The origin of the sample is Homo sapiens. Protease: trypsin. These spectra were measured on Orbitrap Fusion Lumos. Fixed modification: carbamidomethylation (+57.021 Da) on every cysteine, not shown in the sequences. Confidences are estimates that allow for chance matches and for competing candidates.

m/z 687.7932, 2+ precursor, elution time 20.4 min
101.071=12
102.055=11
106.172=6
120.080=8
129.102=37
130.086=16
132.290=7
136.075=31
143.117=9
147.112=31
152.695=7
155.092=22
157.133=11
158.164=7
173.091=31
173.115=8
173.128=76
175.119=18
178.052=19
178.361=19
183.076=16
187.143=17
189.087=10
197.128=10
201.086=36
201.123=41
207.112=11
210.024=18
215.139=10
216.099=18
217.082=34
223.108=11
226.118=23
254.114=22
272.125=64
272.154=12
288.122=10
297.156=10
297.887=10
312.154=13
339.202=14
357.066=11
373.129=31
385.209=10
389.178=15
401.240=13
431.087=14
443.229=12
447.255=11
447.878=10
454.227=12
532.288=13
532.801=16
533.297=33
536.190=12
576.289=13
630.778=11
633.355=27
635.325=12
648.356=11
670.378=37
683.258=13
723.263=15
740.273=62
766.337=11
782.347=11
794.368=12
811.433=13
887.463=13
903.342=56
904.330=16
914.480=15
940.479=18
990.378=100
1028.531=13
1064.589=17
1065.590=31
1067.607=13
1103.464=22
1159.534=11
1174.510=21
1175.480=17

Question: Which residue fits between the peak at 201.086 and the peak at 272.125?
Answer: For a gap of 71.039, the match is alanine (A), with residue mass 71.037.

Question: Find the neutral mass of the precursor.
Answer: In daltons, 1373.572, from (m/z − 1.00728) × 2.

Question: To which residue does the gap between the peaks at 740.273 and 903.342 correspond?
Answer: The gap comes to 163.069. The residue that fits is tyrosine (Y), residue mass 163.063.

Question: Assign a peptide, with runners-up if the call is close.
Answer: {"EAALSYGFYGCH": "very high, 99%"}

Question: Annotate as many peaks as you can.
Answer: 373.129 (y3) | 536.190 (y4) | 683.258 (y5) | 740.273 (y6) | 903.342 (y7) | 990.378 (y8) | 1103.464 (y9) | 1174.510 (y10) | 201.086 (b2) | 272.125 (b3) | 385.209 (b4) | 183.076 (b2-H2O) | 254.114 (b3-H2O) | 454.227 (b5-H2O) | 102.055 (a1) | 173.091 (a2) | 120.080 (immonium F) | 136.075 (immonium Y)

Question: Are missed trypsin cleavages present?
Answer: Missed sites: 0.

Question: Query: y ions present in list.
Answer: y3, y4, y5, y6, y7, y8, y9 and y10.